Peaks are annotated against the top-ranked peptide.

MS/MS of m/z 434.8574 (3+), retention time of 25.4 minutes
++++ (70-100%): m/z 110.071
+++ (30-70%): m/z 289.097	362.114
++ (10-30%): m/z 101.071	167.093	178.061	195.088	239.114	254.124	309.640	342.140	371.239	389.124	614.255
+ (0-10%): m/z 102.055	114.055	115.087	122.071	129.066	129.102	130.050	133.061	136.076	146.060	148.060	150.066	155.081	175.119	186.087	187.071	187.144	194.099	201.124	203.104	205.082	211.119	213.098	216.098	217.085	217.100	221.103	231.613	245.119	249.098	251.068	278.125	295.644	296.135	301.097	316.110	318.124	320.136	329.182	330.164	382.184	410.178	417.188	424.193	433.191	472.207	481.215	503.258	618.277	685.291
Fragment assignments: {"imm Q": 101.071, "imm E": 102.055, "imm H": 110.071, "internal-AG": 129.066, "y1-H2O": 130.050, "y1": 148.060, "a2": 167.093, "internal-GQ": 186.087, "y2-H2O": 187.071, "b2": 195.088, "y2": 205.082, "internal-HT-CO": 211.119, "internal-SQ": 216.098, "b4++": 217.100, "internal-HT-H2O": 221.103, "internal-HT": 239.114, "b3-H2O": 278.125, "b3": 296.135, "b6++": 309.640, "y3": 342.140, "internal-GSQH": 410.178, "b9++": 417.188, "internal-THGQ": 424.193, "b4": 433.191, "b5-H2O": 472.207, "b10++": 481.215, "y6": 614.255, "b6": 618.277, "y7": 685.291}
Putative IDs:
* GHTHGQAGSQHGE [0.99]
Modifications: none
Calculated monoisotopic mass: 1301.5497 Da
Error: +0.5 ppm
Intensity explained: 50%
Observed mass: 1301.550 Da
Termini: one end was not made by the enzyme
Stretches of unproven order: G1-H2, G5-Q6, G8-S9

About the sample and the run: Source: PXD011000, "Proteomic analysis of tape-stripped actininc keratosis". In terms of species, the sample is from Homo sapiens. The proteins had been digested by trypsin. Instrument used: Q Exactive. Fragmentation used: HCD.